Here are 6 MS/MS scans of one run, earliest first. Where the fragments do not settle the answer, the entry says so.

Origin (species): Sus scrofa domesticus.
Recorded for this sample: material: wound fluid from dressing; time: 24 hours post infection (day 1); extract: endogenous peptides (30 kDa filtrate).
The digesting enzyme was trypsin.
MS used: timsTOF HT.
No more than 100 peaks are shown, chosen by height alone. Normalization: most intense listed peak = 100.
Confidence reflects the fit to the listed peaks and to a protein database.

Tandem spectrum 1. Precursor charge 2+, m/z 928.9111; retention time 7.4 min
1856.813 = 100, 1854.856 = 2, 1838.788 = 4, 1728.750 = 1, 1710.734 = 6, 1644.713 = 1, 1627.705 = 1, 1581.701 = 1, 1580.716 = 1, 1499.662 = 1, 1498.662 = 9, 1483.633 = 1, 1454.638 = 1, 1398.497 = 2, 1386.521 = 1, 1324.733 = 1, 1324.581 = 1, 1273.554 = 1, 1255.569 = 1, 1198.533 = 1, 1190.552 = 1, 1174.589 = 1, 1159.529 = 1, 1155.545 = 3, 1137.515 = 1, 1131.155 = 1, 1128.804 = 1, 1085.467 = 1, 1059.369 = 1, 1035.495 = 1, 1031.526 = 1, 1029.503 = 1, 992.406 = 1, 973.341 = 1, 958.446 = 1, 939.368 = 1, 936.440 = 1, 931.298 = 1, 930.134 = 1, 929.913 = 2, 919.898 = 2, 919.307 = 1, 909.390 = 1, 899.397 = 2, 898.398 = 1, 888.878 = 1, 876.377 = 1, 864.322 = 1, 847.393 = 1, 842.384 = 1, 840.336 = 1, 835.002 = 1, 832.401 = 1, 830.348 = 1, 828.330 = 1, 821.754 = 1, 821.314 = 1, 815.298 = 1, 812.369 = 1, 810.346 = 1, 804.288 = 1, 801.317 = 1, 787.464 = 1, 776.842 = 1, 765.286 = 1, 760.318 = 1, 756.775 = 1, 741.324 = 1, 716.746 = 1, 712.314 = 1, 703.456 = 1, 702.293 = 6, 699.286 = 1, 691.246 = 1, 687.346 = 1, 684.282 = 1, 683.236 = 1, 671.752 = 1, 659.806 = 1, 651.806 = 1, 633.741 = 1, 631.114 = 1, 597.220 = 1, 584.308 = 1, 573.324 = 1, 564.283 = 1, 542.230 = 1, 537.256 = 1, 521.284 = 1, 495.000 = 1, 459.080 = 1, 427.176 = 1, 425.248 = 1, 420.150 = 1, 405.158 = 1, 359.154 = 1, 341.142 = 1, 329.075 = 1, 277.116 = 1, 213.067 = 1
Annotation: 341.142 b4-H2O, 359.154 b4, 405.158 y3, 684.282 y6-H2O, 699.286 b7, 702.293 y6, 741.324 y13-NH3++, 828.330 b8, 830.348 y7, 919.898 parent-H2O++, 958.446 y8, 1137.515 b11-H2O, 1155.545 b11, 1273.554 y11, 1498.662 y13, 1499.662 y13 iso1, 1581.701 b15, 1627.705 y14, 1710.734 b16, 1728.750 y15, 1856.813 parent
Best hit: AGTEPQDEAKQPAEEEQ, probability 0.90

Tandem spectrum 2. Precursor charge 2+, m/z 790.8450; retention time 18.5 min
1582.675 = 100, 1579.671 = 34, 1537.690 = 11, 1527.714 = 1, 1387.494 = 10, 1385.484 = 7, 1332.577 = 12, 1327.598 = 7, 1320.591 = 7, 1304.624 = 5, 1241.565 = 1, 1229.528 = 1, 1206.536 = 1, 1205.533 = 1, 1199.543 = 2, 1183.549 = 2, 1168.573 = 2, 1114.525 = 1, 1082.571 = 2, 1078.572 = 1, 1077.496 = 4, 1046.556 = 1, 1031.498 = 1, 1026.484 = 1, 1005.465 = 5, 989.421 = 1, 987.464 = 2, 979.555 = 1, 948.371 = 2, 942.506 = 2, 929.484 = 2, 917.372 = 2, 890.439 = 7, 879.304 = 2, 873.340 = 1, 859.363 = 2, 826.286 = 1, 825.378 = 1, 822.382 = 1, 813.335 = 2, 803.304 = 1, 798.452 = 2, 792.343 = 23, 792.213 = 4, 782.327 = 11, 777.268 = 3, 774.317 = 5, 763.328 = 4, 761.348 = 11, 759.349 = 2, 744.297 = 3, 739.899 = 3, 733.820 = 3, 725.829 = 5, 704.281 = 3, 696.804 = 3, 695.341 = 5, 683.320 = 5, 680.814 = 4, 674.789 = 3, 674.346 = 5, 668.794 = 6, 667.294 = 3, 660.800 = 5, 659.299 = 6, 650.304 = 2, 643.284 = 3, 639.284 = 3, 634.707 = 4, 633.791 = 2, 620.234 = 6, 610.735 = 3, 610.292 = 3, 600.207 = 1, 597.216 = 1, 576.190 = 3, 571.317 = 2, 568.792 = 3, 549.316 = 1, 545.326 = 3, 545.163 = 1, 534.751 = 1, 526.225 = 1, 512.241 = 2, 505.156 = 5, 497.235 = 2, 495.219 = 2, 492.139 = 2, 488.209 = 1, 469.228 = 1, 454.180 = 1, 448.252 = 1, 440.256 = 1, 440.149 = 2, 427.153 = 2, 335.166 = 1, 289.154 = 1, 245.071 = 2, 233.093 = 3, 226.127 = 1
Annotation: 233.093 a2, 505.156 b4, 545.326 y5, 576.190 b5, 660.800 y12++, 782.327 parent-NH3++, 890.439 y8, 987.464 y9-H2O, 1005.465 y9, 1205.533 y11, 1206.536 y11 iso1, 1320.591 y12
Best hit: MEDEADSEEGLDLK, probability 0.90

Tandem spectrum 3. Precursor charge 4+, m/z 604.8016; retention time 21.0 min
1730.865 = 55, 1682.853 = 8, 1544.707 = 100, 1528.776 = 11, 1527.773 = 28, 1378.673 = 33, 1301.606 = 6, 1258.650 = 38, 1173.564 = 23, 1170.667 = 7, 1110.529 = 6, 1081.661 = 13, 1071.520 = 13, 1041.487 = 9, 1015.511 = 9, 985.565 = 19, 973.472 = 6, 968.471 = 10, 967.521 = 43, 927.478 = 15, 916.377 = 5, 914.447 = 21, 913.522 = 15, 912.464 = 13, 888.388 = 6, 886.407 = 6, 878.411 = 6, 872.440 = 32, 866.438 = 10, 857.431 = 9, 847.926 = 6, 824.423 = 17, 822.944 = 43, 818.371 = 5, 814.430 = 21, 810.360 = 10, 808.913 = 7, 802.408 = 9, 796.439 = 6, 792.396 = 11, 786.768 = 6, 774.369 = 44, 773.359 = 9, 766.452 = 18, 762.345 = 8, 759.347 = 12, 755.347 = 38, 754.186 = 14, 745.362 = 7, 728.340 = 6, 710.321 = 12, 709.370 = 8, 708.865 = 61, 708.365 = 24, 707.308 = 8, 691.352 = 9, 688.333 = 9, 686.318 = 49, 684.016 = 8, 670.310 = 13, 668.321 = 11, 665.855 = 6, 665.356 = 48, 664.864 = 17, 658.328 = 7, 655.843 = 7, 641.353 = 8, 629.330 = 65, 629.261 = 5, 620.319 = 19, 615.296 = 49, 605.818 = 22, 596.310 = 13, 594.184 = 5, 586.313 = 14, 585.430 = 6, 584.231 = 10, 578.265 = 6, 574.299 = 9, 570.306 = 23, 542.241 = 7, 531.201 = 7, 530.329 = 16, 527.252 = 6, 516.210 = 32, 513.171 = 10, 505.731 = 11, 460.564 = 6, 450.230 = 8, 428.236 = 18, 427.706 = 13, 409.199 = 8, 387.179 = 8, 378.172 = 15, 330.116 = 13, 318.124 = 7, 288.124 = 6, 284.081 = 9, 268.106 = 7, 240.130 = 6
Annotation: 378.172 b8-H2O++, 387.179 b8++, 427.706 b9-H2O++, 516.210 b5, 530.329 y5, 615.296 b6, 620.319 y12-H2O++, 629.330 y12++, 655.843 y13-H2O++, 658.328 a7, 664.864 y13++, 668.321 b7-H2O, 686.318 b7, 708.365 y14++, 745.362 a8, 755.347 b8-H2O, 766.452 y7, 773.359 b8, 857.431 y17-NH3++, 872.440 b9, 913.522 y8, 967.521 y9-NH3, 1527.773 y15-NH3, 1528.776 y15-NH3 iso1, 1730.865 y17
Best hit: HSFSGVASVESASGEAFHVGKTPK, probability 0.90

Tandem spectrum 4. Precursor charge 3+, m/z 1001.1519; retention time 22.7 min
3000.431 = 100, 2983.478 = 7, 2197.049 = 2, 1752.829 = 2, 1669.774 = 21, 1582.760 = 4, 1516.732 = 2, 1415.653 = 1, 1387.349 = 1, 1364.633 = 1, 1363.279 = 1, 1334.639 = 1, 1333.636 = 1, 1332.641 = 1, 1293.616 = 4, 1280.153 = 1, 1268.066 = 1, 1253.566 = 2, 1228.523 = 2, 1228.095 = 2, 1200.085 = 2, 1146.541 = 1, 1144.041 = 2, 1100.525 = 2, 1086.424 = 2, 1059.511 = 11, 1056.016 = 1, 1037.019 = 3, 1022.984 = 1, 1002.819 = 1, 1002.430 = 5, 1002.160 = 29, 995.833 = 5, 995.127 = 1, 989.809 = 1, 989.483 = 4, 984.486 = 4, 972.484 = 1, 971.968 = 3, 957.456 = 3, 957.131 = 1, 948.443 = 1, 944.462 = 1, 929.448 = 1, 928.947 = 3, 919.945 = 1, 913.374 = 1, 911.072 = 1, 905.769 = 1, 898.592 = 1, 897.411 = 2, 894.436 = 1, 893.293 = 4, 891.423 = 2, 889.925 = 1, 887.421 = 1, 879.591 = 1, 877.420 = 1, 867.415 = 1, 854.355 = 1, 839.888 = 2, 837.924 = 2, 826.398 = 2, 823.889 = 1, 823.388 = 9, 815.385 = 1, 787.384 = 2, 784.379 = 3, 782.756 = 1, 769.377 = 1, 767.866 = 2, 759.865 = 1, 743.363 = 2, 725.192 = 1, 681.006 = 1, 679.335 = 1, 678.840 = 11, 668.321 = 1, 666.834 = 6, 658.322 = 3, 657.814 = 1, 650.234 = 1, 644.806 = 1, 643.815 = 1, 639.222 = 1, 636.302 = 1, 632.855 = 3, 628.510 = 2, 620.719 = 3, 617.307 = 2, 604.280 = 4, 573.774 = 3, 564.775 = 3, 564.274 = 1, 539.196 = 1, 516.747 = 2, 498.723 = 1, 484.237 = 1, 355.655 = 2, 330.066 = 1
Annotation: 564.274 b12-NH3++, 564.775 y11-H2O++, 573.774 y11++, 604.280 y5, 657.814 b14-H2O++, 658.322 b14-NH3++, 666.834 b14++, 678.840 y13++, 743.363 y14++, 823.388 b17++, 823.889 b17++ iso1, 826.398 y16-H2O++, 877.420 y17-NH3++, 891.423 y8, 919.945 b19-NH3++, 944.462 b10, 971.968 b20++, 995.127 parent-H2O+++, 1056.016 b22++, 1059.511 y10, 1146.541 y11, 1228.095 b26++, 1332.641 b14, 1333.636 b14 iso1, 1334.639 b14 iso2, 1516.732 b16, 1669.774 y16, 1752.829 y17-H2O
Best hit: RGSVDTGPSSSLSTPSEPLSPASSLGEERN, probability 0.90

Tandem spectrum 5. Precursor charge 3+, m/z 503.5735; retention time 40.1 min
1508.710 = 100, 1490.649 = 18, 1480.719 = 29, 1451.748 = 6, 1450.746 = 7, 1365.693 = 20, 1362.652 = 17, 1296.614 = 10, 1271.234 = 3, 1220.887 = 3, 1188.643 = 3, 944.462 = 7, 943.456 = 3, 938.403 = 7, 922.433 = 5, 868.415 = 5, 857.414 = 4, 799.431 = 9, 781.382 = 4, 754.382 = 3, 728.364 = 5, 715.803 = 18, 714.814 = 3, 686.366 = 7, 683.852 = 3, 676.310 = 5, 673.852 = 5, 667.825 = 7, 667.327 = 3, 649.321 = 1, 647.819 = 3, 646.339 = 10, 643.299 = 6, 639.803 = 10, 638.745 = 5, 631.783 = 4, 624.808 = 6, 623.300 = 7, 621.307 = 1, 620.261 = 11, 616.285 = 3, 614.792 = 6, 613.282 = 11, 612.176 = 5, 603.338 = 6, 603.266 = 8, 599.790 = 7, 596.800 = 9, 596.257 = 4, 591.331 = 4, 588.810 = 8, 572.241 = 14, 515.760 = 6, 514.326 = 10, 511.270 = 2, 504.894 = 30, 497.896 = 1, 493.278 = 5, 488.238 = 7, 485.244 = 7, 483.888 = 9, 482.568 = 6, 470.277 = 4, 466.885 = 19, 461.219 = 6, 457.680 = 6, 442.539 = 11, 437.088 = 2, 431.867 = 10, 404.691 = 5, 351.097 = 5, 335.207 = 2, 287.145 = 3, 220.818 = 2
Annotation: none made
Best hit: unknown

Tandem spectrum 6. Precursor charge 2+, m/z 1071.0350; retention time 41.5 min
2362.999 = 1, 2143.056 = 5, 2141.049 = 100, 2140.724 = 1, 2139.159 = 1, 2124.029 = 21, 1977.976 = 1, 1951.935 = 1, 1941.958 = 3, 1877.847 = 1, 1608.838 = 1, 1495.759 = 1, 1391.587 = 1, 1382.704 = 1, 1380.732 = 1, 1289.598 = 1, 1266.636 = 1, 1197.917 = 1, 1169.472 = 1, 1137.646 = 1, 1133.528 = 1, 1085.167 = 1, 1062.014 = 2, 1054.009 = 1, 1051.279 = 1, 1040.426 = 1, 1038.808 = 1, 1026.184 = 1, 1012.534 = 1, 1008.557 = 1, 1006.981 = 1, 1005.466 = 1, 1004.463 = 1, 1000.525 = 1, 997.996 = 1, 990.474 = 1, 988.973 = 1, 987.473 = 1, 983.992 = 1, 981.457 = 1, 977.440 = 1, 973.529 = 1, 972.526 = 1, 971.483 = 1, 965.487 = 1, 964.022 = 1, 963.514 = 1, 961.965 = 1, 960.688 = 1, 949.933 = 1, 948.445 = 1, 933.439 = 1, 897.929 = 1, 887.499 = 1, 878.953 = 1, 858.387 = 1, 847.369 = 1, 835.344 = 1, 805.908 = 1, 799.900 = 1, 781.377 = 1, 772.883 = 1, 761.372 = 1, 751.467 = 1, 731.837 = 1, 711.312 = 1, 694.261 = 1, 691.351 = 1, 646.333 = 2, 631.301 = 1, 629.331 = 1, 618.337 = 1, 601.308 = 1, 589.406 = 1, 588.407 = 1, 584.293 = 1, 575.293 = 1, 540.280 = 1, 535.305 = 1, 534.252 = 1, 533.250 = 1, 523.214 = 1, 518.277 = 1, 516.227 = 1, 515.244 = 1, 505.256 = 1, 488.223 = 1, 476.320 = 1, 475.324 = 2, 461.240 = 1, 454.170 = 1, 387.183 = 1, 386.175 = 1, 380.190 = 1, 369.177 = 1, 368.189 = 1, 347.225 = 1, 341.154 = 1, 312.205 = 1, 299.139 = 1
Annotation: 347.225 y3, 386.175 b3, 475.324 y4, 505.256 a4, 515.244 b4-H2O, 516.227 b4-NH3, 533.250 b4, 588.407 y5, 618.337 a5, 646.333 b5, 751.467 y6, 761.372 b6, 858.387 b7-NH3, 897.929 b14++, 948.445 b15++, 971.483 y15++, 988.973 b16-H2O++, 997.996 y16-H2O++, 1004.463 b8, 1005.466 b8 iso1, 1006.981 y16++, 1008.557 y8, 1062.014 parent-H2O++, 1266.636 y10, 1877.847 b15-H2O, 1941.958 y15, 2141.049 parent
Best hit: QAWFIDNEEQEYIKTVK, probability 0.90